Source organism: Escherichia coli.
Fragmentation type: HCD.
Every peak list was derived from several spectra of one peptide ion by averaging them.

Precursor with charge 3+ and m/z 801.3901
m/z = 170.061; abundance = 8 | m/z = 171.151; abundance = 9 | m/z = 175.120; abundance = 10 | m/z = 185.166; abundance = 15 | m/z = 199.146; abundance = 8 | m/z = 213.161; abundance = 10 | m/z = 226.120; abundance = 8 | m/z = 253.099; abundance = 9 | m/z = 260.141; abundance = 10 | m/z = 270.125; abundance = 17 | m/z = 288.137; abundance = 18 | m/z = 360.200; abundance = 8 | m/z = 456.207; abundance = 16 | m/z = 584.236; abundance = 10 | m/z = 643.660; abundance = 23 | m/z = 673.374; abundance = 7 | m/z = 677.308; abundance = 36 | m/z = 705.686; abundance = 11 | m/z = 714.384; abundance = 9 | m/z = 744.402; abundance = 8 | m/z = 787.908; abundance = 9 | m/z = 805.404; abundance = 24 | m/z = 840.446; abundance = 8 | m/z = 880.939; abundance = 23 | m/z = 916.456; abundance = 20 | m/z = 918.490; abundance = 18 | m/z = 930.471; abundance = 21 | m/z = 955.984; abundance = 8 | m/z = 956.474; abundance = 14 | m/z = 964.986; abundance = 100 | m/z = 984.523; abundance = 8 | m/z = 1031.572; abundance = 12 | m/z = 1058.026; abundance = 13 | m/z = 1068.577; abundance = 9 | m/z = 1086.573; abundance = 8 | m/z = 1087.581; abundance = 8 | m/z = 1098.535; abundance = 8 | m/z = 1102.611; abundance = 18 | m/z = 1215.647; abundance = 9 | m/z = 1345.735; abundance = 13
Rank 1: WTWPAGENDGSVALLKGQEMGR - 99%
Mods: none; Monoisotopic mass: 2401.1485 Da; Matched intensity: 73%; Backbone bonds with an ion: 13 of 21; Source protein: Phosphatidylserine decarboxylase proenzyme (psd, P0A8K1)
Assignments:
m/z = 170.061; abundance = 8; ann = unassigned | m/z = 171.151; abundance = 9; ann = unassigned | m/z = 175.120; abundance = 10; ann = y1 | m/z = 185.166; abundance = 15; ann = unassigned | m/z = 199.146; abundance = 8; ann = unassigned | m/z = 213.161; abundance = 10; ann = unassigned | m/z = 226.120; abundance = 8; ann = PAG internal | m/z = 253.099; abundance = 9; ann = unassigned | m/z = 260.141; abundance = 10; ann = a2 | m/z = 270.125; abundance = 17; ann = b2-H2O | m/z = 288.137; abundance = 18; ann = b2 | m/z = 360.200; abundance = 8; ann = unassigned | m/z = 456.207; abundance = 16; ann = b3-H2O | m/z = 584.236; abundance = 10; ann = PAGEND internal | m/z = 643.660; abundance = 23; ann = y19^3 | m/z = 673.374; abundance = 7; ann = y13^2 | m/z = 677.308; abundance = 36; ann = y6 | m/z = 705.686; abundance = 11; ann = y20^3 | m/z = 714.384; abundance = 9; ann = unassigned | m/z = 744.402; abundance = 8; ann = unassigned | m/z = 787.908; abundance = 9; ann = y15^2 | m/z = 805.404; abundance = 24; ann = y7 | m/z = 840.446; abundance = 8; ann = unassigned | m/z = 880.939; abundance = 23; ann = y17^2 | m/z = 916.456; abundance = 20; ann = y18^2 | m/z = 918.490; abundance = 18; ann = y8 | m/z = 930.471; abundance = 21; ann = unassigned | m/z = 955.984; abundance = 8; ann = b18^2 | m/z = 956.474; abundance = 14; ann = y19-NH3^2 | m/z = 964.986; abundance = 100; ann = y19^2 | m/z = 984.523; abundance = 8; ann = unassigned | m/z = 1031.572; abundance = 12; ann = y9 | m/z = 1058.026; abundance = 13; ann = y20^2 | m/z = 1068.577; abundance = 9; ann = unassigned | m/z = 1086.573; abundance = 8; ann = unassigned | m/z = 1087.581; abundance = 8; ann = unassigned | m/z = 1098.535; abundance = 8; ann = unassigned | m/z = 1102.611; abundance = 18; ann = y10 | m/z = 1215.647; abundance = 9; ann = unassigned | m/z = 1345.735; abundance = 13; ann = y13